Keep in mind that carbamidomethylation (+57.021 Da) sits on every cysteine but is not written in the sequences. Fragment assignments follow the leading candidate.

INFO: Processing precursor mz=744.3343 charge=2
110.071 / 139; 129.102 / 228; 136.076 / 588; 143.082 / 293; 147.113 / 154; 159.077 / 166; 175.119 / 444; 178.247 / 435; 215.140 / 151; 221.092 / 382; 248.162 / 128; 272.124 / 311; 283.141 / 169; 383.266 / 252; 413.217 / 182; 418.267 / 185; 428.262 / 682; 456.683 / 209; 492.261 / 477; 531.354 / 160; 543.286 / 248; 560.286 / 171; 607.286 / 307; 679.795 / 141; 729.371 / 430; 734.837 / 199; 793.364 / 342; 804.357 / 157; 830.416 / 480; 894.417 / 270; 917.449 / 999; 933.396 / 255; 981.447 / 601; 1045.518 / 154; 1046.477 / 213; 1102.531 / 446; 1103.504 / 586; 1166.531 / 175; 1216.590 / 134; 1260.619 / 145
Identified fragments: 175.119 -> y1 +R | 492.261 -> y4 +GIM(+15.99) | 607.286 -> y5 +D | 793.364 -> y6 +W | 894.417 -> y7 +T | 981.447 -> y8 +S | 221.092 -> b2 +YG | 428.262 -> y4-CH4SO | 543.286 -> y5-CH4SO | 729.371 -> y6-CH4SO | 830.416 -> y7-CH4SO | 917.449 -> y8-CH4SO | 1102.531 -> y10-CH4SO | 136.076 -> imm. Y
Peptide: YGTGQSTWDGIM(+15.99)R, confident, 99%
Formula: C63H94N18O22S
Calculated monoisotopic mass: 1486.6511 Da
Matched intensity: 55%
Backbone bonds with an ion: 7 of 12
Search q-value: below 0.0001
Order taken from the database: Y1-G2, T3-Q5, G10-M12

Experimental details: Sample: Moorella thermoacetica ATCC 39073. Recorded for this sample: strain: ATCC 39073. Digest: trypsin. These are HCD spectra acquired on Orbitrap Fusion Lumos.